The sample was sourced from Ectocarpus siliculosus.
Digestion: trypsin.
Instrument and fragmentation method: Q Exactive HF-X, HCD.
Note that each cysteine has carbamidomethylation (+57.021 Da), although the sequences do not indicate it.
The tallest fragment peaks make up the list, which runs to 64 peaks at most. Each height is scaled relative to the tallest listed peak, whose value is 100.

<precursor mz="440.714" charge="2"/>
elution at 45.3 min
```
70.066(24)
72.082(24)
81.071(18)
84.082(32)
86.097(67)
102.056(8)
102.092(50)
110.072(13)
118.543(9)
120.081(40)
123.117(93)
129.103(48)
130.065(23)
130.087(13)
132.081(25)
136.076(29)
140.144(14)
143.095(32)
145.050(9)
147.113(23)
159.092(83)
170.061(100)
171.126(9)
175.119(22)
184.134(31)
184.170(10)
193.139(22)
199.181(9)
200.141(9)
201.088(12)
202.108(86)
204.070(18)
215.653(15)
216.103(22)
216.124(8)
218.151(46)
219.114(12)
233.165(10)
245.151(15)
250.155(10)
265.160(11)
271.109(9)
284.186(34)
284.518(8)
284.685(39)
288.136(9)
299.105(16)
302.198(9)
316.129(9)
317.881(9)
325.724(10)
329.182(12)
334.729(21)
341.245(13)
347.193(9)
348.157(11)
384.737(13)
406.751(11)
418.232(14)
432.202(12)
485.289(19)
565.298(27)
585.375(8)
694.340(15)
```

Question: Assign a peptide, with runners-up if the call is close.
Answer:
* WEFAEAK | 0.99

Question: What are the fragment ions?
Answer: 84.082 (imm(K-NH3)), 102.056 (imm(E)), 120.081 (imm(F)), 129.103 (y_1-H2O), 130.087 (y_1-NH3), 147.113 (y_1), 159.092 (imm(W)), 200.141 (y_2-H2O), 218.151 (y_2), 288.136 (a_2), 316.129 (b_2), 329.182 (y_3-H2O), 347.193 (y_3), 348.157 (internal EFA), 418.232 (y_4), 432.202 (parent-NH3++), 565.298 (y_5), 694.340 (y_6)

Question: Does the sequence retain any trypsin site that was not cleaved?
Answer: No missed cleavages.

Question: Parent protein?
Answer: Glucosylceramidase, family GH30 (Esi_0015_0036, D8LFH3), residues 673 to 679.

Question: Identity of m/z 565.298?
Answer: At m/z 565.298: y_5, corresponding to the last 5 residues (FAEAK), charge 1+.

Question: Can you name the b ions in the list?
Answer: b2.